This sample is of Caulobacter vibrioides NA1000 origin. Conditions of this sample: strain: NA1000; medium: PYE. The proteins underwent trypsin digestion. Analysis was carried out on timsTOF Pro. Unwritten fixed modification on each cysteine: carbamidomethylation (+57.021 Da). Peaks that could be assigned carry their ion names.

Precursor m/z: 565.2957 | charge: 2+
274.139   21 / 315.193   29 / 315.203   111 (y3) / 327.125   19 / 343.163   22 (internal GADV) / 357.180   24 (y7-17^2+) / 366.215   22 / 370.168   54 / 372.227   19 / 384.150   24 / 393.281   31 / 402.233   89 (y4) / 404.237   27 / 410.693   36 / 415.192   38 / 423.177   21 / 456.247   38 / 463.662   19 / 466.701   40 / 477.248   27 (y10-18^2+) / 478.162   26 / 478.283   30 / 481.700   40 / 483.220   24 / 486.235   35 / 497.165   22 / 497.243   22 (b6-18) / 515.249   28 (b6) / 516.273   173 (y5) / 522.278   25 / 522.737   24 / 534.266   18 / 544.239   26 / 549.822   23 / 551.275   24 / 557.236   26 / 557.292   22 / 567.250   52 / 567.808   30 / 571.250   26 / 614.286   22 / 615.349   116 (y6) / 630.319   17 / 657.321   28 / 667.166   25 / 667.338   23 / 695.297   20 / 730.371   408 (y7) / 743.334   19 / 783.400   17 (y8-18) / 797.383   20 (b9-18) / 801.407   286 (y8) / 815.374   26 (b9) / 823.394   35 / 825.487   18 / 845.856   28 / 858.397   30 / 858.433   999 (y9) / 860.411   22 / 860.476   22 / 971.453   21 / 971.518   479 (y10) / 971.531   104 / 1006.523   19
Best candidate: SAIGADVNSPAK
Confidence in the match: 99%
Theoretical neutral mass: 1128.5775 Da; Mass error: -0.6 ppm; Intensity explained: 68%; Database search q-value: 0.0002; Protein match: NADH-ubiquinone oxidoreductase subunit (CCNA_03718, A0A0H3CCA7); Position in protein: 116-127; Organism: Caulobacter vibrioides; Specificity: one end was not made by the enzyme; Stretches of unproven order: S1-A2, P10-K12